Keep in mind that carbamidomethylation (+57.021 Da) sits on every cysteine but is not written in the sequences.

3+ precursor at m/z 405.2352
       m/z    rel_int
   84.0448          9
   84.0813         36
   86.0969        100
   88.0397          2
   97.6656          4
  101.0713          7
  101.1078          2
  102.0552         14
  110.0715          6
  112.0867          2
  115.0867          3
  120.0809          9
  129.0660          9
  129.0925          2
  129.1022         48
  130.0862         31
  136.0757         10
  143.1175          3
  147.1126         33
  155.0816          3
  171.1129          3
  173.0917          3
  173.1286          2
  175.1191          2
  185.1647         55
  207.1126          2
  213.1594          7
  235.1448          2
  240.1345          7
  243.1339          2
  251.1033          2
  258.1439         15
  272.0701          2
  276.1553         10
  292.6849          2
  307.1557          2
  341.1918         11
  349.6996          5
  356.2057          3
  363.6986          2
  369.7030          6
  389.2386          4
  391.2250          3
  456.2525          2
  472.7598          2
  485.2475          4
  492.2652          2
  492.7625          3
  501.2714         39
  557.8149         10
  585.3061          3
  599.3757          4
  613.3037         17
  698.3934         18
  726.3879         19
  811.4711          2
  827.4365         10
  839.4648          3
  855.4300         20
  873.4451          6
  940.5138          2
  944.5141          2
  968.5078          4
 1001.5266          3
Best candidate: VIGAAREQLEK (high)
Modified residues: none
Chemical formula: C52H92N16O17
Theoretical neutral mass: 1212.6826 Da
Mass error: +0.9 ppm
Matched intensity: 69%
Bond coverage: 6 of 10
Measured neutral mass: 1212.684 Da
Stretches of unproven order: A4-Q8
Peak assignments: y1 147.1126, y2 276.1553, y3 389.2386, y8 944.5141, y8++ 472.7598, y9 1001.5266, y9++ 501.2714, y10++ 557.8149, b2 213.1594, y1-H2O 129.1022, y1-NH3 130.0862, y2-H2O 258.1439, y9-H2O++ 492.2652, y9-NH3++ 492.7625, a2 185.1647, int. GA 129.0660, int. IG-CO 143.1175, int. IG 171.1129, int. LE 243.1339, int. GAAR 356.2057, int. AREQ 485.2475, immonium E-H2O 84.0448, immonium K-NH3 84.0813, immonium L/I 86.0969, immonium Q 101.0713, immonium K 101.1078, immonium E 102.0552, immonium R-NH3 112.0867

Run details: For digestion, trypsin was used. The fragmentation method was HCD, and the measurements were made on Q Exactive Plus.